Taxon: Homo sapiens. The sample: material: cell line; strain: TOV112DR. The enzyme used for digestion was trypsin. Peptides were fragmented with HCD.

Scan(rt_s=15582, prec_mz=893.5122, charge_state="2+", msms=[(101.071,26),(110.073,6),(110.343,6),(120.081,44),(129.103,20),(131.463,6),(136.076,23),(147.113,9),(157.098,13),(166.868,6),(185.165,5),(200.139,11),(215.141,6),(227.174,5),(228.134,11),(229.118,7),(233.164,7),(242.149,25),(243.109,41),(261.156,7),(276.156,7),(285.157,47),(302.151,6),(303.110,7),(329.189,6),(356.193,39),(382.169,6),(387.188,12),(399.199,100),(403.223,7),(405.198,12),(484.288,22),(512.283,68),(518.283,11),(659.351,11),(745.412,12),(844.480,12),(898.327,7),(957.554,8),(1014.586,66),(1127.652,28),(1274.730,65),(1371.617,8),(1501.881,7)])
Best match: [+43.0058]-LQNIFLGLVNIIEEK
Chance of being right: 0.99
PTMs: carbamylation on the N-terminus | Monoisotopic mass: 1785.0036 Da | Precursor error: +3.5 ppm | Explained intensity: 80% | Cleavages seen: 13 of 14 | Organism: Homo sapiens | Observed mass: 1785.010 Da | Stretches of unproven order: N10-I11
Ions assigned:
m/z 399.199: b3+
m/z 512.283: b4+
m/z 1014.586: y9+
m/z 1274.730: y11+
m/z 285.157: b2+
m/z 120.081: imm F
m/z 243.109: internal QN
m/z 356.193: internal QNI
m/z 101.071: imm Q
m/z 484.288: a4+
m/z 129.103: a1+
m/z 157.098: b1+
m/z 745.412: y6+
m/z 387.188: y3-H2O+
m/z 405.198: y3+
m/z 844.480: y7+
m/z 200.139: internal NI-CO
m/z 659.351: b5+
m/z 518.283: y4+
m/z 228.134: internal NI
m/z 147.113: y1+
m/z 957.554: y8+
m/z 1501.881: y13+
m/z 276.156: y2+
m/z 382.169: b3-NH3+
m/z 227.174: internal II